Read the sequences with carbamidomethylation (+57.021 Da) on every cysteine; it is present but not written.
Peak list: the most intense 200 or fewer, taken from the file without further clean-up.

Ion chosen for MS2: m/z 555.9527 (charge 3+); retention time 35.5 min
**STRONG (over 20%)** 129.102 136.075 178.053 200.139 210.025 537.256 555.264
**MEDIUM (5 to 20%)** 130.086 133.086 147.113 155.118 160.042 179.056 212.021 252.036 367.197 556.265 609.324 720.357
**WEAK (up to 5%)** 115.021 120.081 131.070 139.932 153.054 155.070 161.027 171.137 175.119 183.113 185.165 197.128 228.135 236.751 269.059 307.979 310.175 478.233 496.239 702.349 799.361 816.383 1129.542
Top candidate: NISREESLQLEGYK
Confidence: near certain, 99%
Modified residues: none
Elemental formula: C71H116N20O26
Monoisotopic mass: 1664.8370 Da
Share of listed intensity explained: 35%
Backbone bonds with an ion: 7 of 13
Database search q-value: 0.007
Protein match: U8 snoRNA-decapping enzyme (nudt16, Q6TEC1)
Taxon: Xenopus laevis
Order not shown by the fragments: N1-I2, S3-S7, L8-Q9
What each peak is: 200.139 a2, 129.102 y1-H2O, 136.075 imm Y, 367.197 y3, 147.113 y1, 609.324 y5, 130.086 y1-NH3, 720.357 y6-NH3, 816.383 b7, 496.239 y4, 310.175 y2, 799.361 b7-NH3, 228.135 b2, 478.233 y4-H2O

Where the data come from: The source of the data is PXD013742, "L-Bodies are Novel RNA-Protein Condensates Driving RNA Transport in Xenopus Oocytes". organism=Xenopus laevis. Formaldehyde cross-linked oocyte lysate, Sephacryl S400 size-exclusion, immunoprecipitation of void fractions, tryptic digestion, C18 Sep-Pak desalting; 90 min reversed-phase C18 gradient on Agilent 1200 HPLC with Q Exactive Plus. Digestion protease: trypsin.